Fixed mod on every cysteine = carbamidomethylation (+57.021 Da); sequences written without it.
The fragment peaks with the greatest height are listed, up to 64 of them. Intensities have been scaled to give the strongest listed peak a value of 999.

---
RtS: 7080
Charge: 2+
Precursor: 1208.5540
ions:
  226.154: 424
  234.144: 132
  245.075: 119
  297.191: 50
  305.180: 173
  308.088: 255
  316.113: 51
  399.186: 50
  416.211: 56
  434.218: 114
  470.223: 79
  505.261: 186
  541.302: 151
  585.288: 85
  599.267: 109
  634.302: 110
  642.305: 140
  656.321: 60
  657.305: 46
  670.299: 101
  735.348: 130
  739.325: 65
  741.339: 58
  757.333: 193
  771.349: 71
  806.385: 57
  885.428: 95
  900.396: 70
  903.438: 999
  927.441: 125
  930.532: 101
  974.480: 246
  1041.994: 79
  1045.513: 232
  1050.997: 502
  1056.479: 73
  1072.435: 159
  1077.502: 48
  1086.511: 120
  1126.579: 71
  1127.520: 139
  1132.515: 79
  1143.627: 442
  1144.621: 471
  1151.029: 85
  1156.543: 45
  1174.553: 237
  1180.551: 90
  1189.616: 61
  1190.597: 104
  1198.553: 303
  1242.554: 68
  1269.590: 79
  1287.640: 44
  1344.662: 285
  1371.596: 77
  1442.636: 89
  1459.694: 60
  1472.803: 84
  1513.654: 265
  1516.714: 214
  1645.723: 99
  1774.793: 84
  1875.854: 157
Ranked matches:
1) DEAPKTEEGDGIEAAPATEAEASK (confidence 99%)
Monoisotopic mass: 2415.0925 Da | Backbone bonds with an ion: 21 of 23 | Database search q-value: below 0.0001 | Protein: MARCKS-related protein 1-A (marcksl1a, Q6PD99) | Position in protein: 57-80 | Taxon: Danio rerio | Measured neutral mass: 2415.093 Da
Assigned peaks: int(PK) 226.154, y2 234.144, b2 245.075, int(APK) 297.191, y3 305.180, b3 316.113, int(PATE) 399.186, y4-H2O 416.211, y4 434.218, int(PATEA) 470.223, y5 505.261, int(PKTEE) 585.288, int(PATEAE) 599.267, y6 634.302, b6 642.305, y7 735.348, b15^2 757.333, b7 771.349, y8 806.385, y9-H2O 885.428, b8 900.396, y9 903.438, y10 974.480, y21-H2O^2 1041.994, y11 1045.513, y21^2 1050.997, b21^2 1056.479, b10 1072.435, y22-H2O^2 1077.502, y22^2 1086.511, y23^2 1151.029, y12-H2O 1156.543, y12 1174.553, b12 1242.554, y13 1287.640, y14 1344.662, b13 1371.596, b14 1442.636, y15 1459.694, b15 1513.654, y16 1516.714, y17 1645.723, y18 1774.793, y19 1875.854

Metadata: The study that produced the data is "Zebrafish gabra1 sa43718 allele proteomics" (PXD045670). Source organism: Danio rerio. Conditions of this sample: material: whole brain homogenate. Protein digestion was performed with trypsin. Tandem mass spectra were obtained on Q Exactive.